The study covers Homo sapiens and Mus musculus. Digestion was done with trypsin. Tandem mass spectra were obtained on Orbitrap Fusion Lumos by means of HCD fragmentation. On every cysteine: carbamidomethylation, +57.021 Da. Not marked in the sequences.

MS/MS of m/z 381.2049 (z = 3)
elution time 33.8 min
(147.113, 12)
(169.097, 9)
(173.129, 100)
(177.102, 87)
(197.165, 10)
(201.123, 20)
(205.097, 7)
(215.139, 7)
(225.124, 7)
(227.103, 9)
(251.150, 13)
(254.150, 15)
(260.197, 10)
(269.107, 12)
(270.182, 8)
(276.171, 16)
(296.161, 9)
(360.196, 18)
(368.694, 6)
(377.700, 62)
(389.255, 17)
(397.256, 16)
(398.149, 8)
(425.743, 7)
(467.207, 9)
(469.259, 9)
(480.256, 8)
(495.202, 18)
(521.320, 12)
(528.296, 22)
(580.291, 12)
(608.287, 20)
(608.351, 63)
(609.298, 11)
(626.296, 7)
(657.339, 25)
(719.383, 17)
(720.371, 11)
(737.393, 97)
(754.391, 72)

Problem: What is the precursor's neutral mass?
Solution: 1140.593 Da, obtained as 3 × (m/z − 1.00728).

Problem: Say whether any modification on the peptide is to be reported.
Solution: No, nothing to report.

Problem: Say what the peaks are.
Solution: 147.113 (y1) | 521.320 (y4) | 608.351 (y5) | 737.393 (y6) | 425.743 (y7²⁺) | 469.259 (y8²⁺) | 205.097 (b2) | 201.123 (y2-NH3) | 719.383 (y6-H2O) | 720.371 (y6-NH3) | 360.196 (y6-H2O²⁺) | 177.102 (a2)

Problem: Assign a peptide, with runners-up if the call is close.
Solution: GFSLESFRAK (prob. 99%)
Likely also present: FKIPEMHLK/3 at m/z 381.55, with 260.197 (y2) | 276.171 (b2) | 389.255 (b3) | 397.256 (y3) | 528.296 (y4) | 657.339 (y5) | 754.391 (y6)